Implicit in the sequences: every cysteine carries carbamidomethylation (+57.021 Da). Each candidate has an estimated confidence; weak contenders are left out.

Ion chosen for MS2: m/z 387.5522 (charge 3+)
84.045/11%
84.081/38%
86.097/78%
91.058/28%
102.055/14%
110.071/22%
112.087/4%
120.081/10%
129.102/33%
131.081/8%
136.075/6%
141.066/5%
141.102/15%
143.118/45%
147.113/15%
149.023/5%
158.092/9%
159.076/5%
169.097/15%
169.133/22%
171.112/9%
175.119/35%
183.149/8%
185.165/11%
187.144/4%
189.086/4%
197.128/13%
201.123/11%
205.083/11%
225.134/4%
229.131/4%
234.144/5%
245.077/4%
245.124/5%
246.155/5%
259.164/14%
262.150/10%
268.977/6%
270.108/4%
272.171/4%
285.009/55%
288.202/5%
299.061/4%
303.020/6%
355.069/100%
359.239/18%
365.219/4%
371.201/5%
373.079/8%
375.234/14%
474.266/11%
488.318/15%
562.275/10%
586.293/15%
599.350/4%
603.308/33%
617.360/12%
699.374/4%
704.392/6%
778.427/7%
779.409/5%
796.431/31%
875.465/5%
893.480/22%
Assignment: APVPPITNHSK
Estimated probability: 0.99
Mods: none
Explained intensity: 33%
Cleavages seen: 8 of 10
Protein's organism: Schistosoma mansoni
Cleavage: one end was not made by the enzyme
Identified fragments:
84.045/11% "unknown"
84.081/38% "imm. K-NH3"
86.097/78% "imm. L/I"
91.058/28% "unknown"
102.055/14% "unknown"
110.071/22% "imm. H"
112.087/4% "unknown"
120.081/10% "unknown"
129.102/33% "y_1-H2O"
131.081/8% "unknown"
136.075/6% "unknown"
141.066/5% "unknown"
141.102/15% "a_2"
143.118/45% "unknown"
147.113/15% "y_1"
149.023/5% "unknown"
158.092/9% "unknown"
159.076/5% "unknown"
169.097/15% "b_2"
169.133/22% "unknown"
171.112/9% "unknown"
175.119/35% "unknown"
183.149/8% "unknown"
185.165/11% "unknown"
187.144/4% "unknown"
189.086/4% "unknown"
197.128/13% "unknown"
201.123/11% "unknown"
205.083/11% "unknown"
225.134/4% "unknown"
229.131/4% "unknown"
234.144/5% "y_2"
245.077/4% "unknown"
245.124/5% "unknown"
246.155/5% "unknown"
259.164/14% "unknown"
262.150/10% "unknown"
268.977/6% "unknown"
270.108/4% "unknown"
272.171/4% "unknown"
285.009/55% "unknown"
288.202/5% "unknown"
299.061/4% "unknown"
303.020/6% "unknown"
355.069/100% "unknown"
359.239/18% "unknown"
365.219/4% "b_4"
371.201/5% "y_3"
373.079/8% "unknown"
375.234/14% "unknown"
474.266/11% "unknown"
488.318/15% "unknown"
562.275/10% "unknown"
586.293/15% "y_5"
599.350/4% "unknown"
603.308/33% "unknown"
617.360/12% "unknown"
699.374/4% "y_6"
704.392/6% "unknown"
778.427/7% "unknown"
779.409/5% "y_7-NH3"
796.431/31% "y_7"
875.465/5% "y_8-H2O"
893.480/22% "y_8"

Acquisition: Source species: Schistosoma mansoni. Sample details: material: male posterior third (back end); time: adult, 45 days after mouse infection; sex: male. Proteins were subjected to digestion with trypsin.